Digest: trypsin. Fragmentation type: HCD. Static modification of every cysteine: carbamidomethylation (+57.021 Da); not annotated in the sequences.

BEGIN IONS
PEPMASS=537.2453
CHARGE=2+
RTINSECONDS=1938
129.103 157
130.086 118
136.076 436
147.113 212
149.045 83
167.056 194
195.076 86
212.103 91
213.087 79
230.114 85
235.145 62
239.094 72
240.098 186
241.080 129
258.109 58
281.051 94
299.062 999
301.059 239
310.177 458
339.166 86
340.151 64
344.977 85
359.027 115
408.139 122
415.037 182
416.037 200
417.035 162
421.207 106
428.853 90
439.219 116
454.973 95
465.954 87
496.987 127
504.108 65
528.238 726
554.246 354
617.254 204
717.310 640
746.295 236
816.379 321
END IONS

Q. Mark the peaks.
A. 147.113 = y(1), 310.177 = y(2), 439.219 = y(3), 554.246 = y(4), 717.310 = y(5), 816.379 = y(6), 258.109 = b(2), 129.103 = y(1)-H2O, 130.086 = y(1)-NH3, 421.207 = y(3)-H2O, 240.098 = b(2)-H2O, 241.080 = b(2)-NH3, 339.166 = b(3)-H2O, 340.151 = b(3)-NH3, 617.254 = b(5)-H2O, 746.295 = b(6)-H2O, 230.114 = a(2), 528.238 = prec-H2O 2+, 408.139 = int. YDE, 136.076 = imm(Y)

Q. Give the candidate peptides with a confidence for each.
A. QEVYDEYK (high, 99%)

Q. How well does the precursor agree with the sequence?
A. The computed m/z is 537.2429; the error is therefore +4.4 ppm.

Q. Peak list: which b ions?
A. b2.

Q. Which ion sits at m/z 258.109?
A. The identity of the m/z 258.109 peak is b(2): the first 2 residues (QE), charge 1+.

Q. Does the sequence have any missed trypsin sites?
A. Count: 0.